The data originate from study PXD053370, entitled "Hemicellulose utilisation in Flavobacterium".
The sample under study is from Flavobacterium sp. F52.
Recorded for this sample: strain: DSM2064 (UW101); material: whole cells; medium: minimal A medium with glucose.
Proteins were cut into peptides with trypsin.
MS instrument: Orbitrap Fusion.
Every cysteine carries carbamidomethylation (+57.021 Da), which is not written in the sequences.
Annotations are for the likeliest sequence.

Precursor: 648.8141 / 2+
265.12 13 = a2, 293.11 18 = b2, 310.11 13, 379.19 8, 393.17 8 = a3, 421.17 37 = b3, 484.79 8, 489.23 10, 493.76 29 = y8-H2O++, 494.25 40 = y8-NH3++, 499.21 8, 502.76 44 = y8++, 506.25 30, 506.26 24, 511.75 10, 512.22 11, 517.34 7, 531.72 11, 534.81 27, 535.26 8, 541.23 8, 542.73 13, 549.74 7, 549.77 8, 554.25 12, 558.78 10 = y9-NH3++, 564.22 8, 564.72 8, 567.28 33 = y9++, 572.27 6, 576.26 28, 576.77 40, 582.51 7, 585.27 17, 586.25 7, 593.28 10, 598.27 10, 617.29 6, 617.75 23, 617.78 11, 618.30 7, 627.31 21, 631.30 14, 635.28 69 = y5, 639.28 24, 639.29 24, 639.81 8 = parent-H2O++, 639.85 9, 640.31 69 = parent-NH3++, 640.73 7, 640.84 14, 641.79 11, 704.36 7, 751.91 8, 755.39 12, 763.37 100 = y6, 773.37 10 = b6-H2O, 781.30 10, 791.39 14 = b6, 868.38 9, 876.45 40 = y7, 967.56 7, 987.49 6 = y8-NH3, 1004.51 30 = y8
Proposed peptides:
1) YEQLKEEAMR - almost certain, 99%
Theoretical neutral mass: 1295.6180 Da; Error: -3.3 ppm; Share of listed intensity explained: 50%; Cleavages seen: 6 of 9; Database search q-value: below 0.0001; Precursor neutral mass: 1295.614 Da